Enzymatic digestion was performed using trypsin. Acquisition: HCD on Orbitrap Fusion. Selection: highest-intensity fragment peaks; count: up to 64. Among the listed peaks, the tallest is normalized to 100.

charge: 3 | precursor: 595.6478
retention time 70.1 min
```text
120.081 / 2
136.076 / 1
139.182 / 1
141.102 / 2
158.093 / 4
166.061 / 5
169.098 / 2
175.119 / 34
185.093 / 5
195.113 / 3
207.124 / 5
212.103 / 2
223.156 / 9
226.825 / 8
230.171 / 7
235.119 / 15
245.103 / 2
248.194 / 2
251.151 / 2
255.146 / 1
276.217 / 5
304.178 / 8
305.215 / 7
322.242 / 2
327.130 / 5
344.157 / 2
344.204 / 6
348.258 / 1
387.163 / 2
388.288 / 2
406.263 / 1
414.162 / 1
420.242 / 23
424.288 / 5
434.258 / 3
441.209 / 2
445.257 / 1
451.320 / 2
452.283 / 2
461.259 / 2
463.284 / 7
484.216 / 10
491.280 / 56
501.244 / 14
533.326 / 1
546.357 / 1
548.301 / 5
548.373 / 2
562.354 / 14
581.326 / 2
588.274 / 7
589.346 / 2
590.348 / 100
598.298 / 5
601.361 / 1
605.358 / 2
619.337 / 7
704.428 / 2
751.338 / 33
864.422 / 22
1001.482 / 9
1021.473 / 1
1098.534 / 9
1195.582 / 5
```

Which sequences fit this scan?
[TMTpro]-DAVPPHIYSPNDR [confident, 99%]

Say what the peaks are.
175.119 [y1], 501.244 [y4], 588.274 [y5], 751.338 [y6], 864.422 [y7], 1001.482 [y8], 1098.534 [y9], 1195.582 [y10], 598.298 [y10²⁺], 420.242 [b1], 491.280 [b2], 590.348 [b3], 461.259 [b6²⁺], 158.093 [y1-NH3], 387.163 [y3-NH3], 484.216 [y4-NH3], 463.284 [a2], 562.354 [a3], 185.093 [SP internal], 195.113 [PP internal], 207.124 [PH-CO internal], 212.103 [PN internal], 223.156 [HI-CO internal], 235.119 [PH internal], 251.151 [HI internal], 327.130 [PND internal], 414.162 [SPND internal], 445.257 [PPHI internal], 136.076 [immonium Y], 305.215 [intact tag]

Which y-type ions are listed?
y1, y4, y5, y6, y7, y8, y9 and y10.

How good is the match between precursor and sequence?
With a calculated m/z of 595.6465, the error comes to +2.1 ppm.